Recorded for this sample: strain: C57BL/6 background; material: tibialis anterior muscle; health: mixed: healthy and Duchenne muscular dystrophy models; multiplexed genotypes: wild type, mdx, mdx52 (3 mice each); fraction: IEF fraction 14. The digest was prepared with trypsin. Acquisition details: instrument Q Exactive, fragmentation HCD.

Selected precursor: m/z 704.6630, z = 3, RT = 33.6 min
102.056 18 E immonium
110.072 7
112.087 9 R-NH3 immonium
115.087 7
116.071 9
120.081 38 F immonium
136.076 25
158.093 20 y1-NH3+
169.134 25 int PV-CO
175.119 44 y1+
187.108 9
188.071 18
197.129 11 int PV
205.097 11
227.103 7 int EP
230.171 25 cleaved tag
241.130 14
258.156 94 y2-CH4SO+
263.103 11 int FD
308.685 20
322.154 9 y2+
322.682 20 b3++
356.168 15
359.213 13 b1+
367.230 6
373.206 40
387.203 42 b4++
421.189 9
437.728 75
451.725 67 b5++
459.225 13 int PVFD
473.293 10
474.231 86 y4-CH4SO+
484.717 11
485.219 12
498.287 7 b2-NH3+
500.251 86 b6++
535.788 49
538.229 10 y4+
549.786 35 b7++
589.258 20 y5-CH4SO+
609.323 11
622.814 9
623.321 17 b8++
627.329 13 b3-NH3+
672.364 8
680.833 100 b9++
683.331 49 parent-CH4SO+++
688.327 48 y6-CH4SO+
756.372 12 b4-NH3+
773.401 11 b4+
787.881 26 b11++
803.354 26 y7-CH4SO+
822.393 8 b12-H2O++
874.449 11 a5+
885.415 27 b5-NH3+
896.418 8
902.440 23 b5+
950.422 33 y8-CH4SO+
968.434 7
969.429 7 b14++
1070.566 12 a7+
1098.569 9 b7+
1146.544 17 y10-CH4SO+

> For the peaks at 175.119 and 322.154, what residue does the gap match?
With a residue mass of 147.035, methionine (M) with oxidation matches the gap of 147.035.

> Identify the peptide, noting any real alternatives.
(+229.16)-EREEEPVFDVDSEM(+15.99)R
Certainty: 0.99
Lower-ranked matches: none

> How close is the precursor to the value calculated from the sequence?
The m/z calculates to 704.6633, so the error is -0.4 ppm.

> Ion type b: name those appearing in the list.
b1, b3, b4, b5, b6, b7, b8, b9, b11 and b14.

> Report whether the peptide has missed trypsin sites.
1 missed: after R2.